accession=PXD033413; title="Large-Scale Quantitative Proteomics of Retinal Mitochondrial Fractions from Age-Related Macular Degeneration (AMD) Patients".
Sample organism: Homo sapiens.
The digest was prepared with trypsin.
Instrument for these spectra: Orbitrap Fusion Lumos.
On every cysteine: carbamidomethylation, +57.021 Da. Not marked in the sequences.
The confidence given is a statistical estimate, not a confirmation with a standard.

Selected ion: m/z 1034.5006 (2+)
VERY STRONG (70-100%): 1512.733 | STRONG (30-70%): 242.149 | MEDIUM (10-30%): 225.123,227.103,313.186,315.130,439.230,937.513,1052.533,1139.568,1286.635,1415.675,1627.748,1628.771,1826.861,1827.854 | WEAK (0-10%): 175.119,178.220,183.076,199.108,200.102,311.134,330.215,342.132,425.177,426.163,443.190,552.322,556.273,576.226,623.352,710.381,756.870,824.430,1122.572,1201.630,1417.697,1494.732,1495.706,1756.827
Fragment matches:
175.119: y1 +R
439.230: y3 +TY
552.322: y4 +I
623.352: y5 +A
710.381: y6 +S
824.430: y7 +N
937.513: y8 +L
1052.533: y9 +D
1139.568: y10 +S
1286.635: y11 +F
1415.675: y12 +E
1512.733: y13 +P
756.870: y13 2+
1627.748: y14 +D
1826.861: y16 +AQ
242.149: b2 +IQ
313.186: b3 +A
556.273: b5 +QD
1494.732: y13-H2O
1495.706: y13-NH3
225.123: b2-NH3
199.108: internal PE-CO
200.102: internal QA
227.103: internal PE
315.130: internal AQD
342.132: internal DPE
443.190: internal QAQD
576.226: internal PEFSD
1827.854: y16 isotope
Sequence: IQAQDPEFSDLNSAITYR 99%
Modifications: none
Molecular formula: C90H138N24O32
Matched intensity: 87%
Cleavages seen: 15 of 17
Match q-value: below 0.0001
Protein's organism: Homo sapiens
Residues whose order the peaks leave open: I1-Q2, T16-Y17